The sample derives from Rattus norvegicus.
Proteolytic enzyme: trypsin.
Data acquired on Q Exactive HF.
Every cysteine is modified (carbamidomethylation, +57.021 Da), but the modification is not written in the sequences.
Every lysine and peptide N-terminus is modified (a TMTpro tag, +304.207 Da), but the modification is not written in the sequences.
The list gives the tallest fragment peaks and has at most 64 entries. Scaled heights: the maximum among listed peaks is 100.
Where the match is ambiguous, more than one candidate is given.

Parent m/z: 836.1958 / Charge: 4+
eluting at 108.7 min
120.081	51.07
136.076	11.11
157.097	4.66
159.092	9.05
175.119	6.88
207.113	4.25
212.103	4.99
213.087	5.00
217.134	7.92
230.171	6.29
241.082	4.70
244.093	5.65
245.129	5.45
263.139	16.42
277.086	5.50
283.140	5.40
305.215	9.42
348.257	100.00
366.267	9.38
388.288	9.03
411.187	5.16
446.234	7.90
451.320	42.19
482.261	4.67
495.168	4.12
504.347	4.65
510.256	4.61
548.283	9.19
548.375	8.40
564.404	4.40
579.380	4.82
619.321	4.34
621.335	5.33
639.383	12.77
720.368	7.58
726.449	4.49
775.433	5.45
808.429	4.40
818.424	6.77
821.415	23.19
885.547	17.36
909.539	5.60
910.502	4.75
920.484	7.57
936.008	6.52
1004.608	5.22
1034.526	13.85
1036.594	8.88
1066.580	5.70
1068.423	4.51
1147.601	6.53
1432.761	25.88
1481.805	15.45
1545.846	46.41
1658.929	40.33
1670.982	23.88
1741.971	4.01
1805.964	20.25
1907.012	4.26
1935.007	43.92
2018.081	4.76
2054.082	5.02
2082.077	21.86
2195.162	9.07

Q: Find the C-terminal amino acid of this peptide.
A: Arginine (R)

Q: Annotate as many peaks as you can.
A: y1 +R at 175.119, y4 +PEF at 548.283, y5 +A at 619.321, y6 +T at 720.368, y7 +T at 821.415, y8 +V at 920.484, y9 +N at 1034.526, y10 +L at 1147.601, b10 at 1432.761, b11 +I at 1545.846, b12 +L at 1658.929, b13 +M(+15.99) at 1805.964, b14 +E at 1935.007, b15 +F at 2082.077, b16 +L at 2195.162, b13-CH4SO at 1741.971, b15-CH4SO at 2018.081, a14 at 1907.012, a15 at 2054.082, int. M(+15.99)E at 277.086, Imm-F at 120.081, whole tag at 305.215

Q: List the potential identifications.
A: TVEGIRDDIEILM(+15.99)EFLLNVTTAPEFR - 99%

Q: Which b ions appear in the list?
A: b10, b11, b12, b13, b14, b15 and b16.

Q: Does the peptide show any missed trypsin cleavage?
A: No cut occurred after R6, so the count is 1.